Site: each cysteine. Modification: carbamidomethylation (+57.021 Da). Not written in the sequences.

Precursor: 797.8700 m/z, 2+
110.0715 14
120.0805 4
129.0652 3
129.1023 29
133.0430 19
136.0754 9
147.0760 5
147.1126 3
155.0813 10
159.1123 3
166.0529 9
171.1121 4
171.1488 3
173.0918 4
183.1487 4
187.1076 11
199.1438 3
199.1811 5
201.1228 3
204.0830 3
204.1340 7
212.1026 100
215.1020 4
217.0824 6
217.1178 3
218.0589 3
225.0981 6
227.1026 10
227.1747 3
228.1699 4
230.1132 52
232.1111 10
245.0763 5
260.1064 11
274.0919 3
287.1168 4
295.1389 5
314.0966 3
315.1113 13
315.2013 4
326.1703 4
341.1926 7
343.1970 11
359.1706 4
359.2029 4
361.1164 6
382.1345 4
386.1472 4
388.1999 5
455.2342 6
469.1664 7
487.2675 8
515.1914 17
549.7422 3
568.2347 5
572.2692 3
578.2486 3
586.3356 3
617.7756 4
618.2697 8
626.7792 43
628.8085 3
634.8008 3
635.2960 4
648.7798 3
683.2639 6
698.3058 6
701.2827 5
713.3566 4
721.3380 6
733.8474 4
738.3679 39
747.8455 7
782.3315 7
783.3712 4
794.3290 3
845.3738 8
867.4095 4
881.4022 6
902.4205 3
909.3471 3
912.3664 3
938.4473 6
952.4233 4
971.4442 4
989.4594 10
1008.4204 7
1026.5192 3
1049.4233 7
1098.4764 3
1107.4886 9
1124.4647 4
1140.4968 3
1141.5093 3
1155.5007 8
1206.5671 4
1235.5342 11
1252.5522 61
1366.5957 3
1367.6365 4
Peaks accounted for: 147.11 -> y1+ +K | 204.13 -> y2+ +G | 341.19 -> y3+ +H | 455.23 -> y4+ +N | 738.37 -> y6+ +PW | 867.41 -> y7+ +E | 938.45 -> y8+ +A | 1098.48 -> y9+ +C | 549.74 -> y9++ | 1155.50 -> y10+ +G | 578.25 -> y10++ | 1252.55 -> y11+ +P | 626.78 -> y11++ | 230.11 -> b2+ +[Carbamyl]-SV | 343.20 -> b3+ +L | 129.10 -> y1-H2O+ | 187.11 -> y2-NH3+ | 721.34 -> y6-NH3+ | 1235.53 -> y11-NH3+ | 617.78 -> y11-H2O++ | 618.27 -> y11-NH3++ | 212.10 -> b2-H2O+ | 315.20 -> a3+ | 155.08 -> internal PG | 218.06 -> internal GC | 227.10 -> internal EP | 315.11 -> internal PGC | 361.12 -> internal CAE | 386.15 -> internal PGCA | 515.19 -> internal PGCAE | 110.07 -> immonium H | 133.04 -> immonium C(cam)
Assignment: [Carbamyl]-SVLPGCAEPWNHGK (90%)
Monoisotopic mass: 1593.7358 Da; Error: -6.5 ppm; Intensity explained: 62%; Cleavages seen: 11 of 13; Protein's organism: Homo sapiens; Residues whose order the peaks leave open: S1-V2, P9-W10

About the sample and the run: The sample was taken from Homo sapiens. The sample: material: urine; clinical group: healthy; extract: protein fraction (ultrafiltration retentate, digested); fraction: fraction 3-5; method: LC-MS/MS, Q Exactive. Acquired with HCD fragmentation.